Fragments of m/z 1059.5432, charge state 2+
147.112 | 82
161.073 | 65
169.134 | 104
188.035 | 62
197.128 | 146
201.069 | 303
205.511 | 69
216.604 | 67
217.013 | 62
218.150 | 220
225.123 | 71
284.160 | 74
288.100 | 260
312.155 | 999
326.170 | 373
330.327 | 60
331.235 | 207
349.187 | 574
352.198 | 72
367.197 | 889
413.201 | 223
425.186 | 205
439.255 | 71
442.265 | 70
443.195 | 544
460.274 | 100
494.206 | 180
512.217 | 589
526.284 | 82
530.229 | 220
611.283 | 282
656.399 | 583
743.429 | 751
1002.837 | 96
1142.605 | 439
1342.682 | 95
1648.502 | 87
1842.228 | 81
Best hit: [Gln->pyro-Glu]-QLSMSVFSLGDQVSPVEIAK (prob. 99%)
Monoisotopic mass: 2117.0715 Da | Precursor mass error: +0.2 ppm | Share of listed intensity explained: 66% | Cleavages seen: 11 of 19 | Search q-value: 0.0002 | From protein: Signal recognition particle protein (ffh, A0A0B6AJG7) | Protein positions: 155-174 | Measured neutral mass: 2117.072 Da
Peak labels:
147.112 | 82 = y1
161.073 | 65 = ?
169.134 | 104 = ?
188.035 | 62 = ?
197.128 | 146 = a2
201.069 | 303 = ?
205.511 | 69 = ?
216.604 | 67 = ?
217.013 | 62 = ?
218.150 | 220 = y2
225.123 | 71 = b2
284.160 | 74 = a3
288.100 | 260 = ?
312.155 | 999 = b3
326.170 | 373 = internal PVE
330.327 | 60 = ?
331.235 | 207 = y3
349.187 | 574 = ?
352.198 | 72 = ?
367.197 | 889 = ?
413.201 | 223 = internal SPVE
425.186 | 205 = b4-H2O
439.255 | 71 = internal PVEI
442.265 | 70 = y4-H2O
443.195 | 544 = b4
460.274 | 100 = y4
494.206 | 180 = ?
512.217 | 589 = b5-H2O
526.284 | 82 = ?
530.229 | 220 = b5
611.283 | 282 = b6-H2O
656.399 | 583 = y6
743.429 | 751 = y7
1002.837 | 96 = ?
1142.605 | 439 = y11
1342.682 | 95 = ?
1648.502 | 87 = ?
1842.228 | 81 = ?

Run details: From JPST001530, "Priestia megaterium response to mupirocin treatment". Sample: Priestia megaterium NBRC 15308 = ATCC 14581. Sample details: strain: NBRC 15308 (ATCC 14581). Digest: trypsin. Recorded on Q Exactive.